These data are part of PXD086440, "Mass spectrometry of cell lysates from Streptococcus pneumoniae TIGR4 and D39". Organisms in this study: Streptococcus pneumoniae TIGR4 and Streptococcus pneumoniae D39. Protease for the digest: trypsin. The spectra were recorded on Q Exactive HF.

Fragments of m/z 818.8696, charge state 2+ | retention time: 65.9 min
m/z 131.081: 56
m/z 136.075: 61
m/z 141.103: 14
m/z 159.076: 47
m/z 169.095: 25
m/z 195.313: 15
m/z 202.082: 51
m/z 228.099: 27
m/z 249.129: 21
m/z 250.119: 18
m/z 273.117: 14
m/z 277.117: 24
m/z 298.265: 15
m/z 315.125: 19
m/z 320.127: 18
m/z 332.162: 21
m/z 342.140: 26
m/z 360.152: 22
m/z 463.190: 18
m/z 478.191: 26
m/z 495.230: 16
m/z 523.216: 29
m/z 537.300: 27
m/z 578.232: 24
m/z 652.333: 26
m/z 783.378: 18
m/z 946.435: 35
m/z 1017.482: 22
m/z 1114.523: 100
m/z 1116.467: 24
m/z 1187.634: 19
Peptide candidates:
1. SASNYPAYMDNYLK (confidence 75%)
2. SANSYPAYMDNYLK (confidence 15%)
Another sequence also explains some of the peaks.
Fragment matches, assuming the first: 537.300 is y4 | 652.333 is y5 | 783.378 is y6 | 946.435 is y7 | 1017.482 is y8 | 1114.523 is y9 | 159.076 is b2 | 360.152 is b4 | 523.216 is b5 | 228.099 is b3-H2O | 342.140 is b4-H2O | 131.081 is a2 | 202.082 is SN internal | 332.162 is YPA internal | 578.232 is PAYMD internal | 136.075 is immonium Y